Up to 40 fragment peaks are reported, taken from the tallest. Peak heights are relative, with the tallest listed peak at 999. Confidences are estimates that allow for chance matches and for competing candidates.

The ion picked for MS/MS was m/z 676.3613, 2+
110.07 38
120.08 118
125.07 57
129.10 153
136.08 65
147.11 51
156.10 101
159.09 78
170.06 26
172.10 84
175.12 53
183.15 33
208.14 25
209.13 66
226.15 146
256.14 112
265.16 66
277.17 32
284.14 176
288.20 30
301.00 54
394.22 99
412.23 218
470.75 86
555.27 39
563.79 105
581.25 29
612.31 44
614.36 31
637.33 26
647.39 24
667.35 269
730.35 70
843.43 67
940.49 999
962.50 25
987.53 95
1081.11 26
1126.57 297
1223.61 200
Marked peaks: 175.12 is y1+ +R | 730.35 is y6+ | 843.43 is y7+ +L | 940.49 is y8+ +P | 470.75 is y8++ | 1126.57 is y9+ +W | 563.79 is y9++ | 1223.61 is y10+ +P | 612.31 is y10++ | 226.15 is b2+ +KP | 412.23 is b3+ +W | 555.27 is y9-NH3++ | 208.14 is b2-H2O+ | 209.13 is b2-NH3+ | 394.22 is b3-H2O+ | 667.35 is prec-H2O++ | 256.14 is internal PW-CO | 284.14 is internal PW | 120.08 is F immonium | 136.08 is Y immonium | 159.09 is W immonium
What it could be: {"KPWPLTFSYGR": "firm"}
PTMs: none
Chemical formula: C66H94N16O15
Monoisotopic mass: 1350.7085 Da
Precursor mass error: -0.3 ppm
Share of listed intensity explained: 77%
Bond coverage: 6 of 10
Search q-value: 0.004
Neutral mass: 1350.708 Da
Residues the ladder does not order: T6-G10

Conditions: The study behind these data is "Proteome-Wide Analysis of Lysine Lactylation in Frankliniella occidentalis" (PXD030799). Sample species: Frankliniella sp. BIOUG14947-G11. Survey of lysine lactylation across the proteome of the western flower thrips, a vector of plant viruses. Whole thrips proteins were digested and lactylated peptides were enriched with an anti-lactyllysine antibody; there are no experimental groups. The sample: material: whole insect; extract: anti-lactyllysine immunoaffinity enrichment. The proteins were cleaved with trypsin. These are HCD spectra acquired on Q Exactive HF.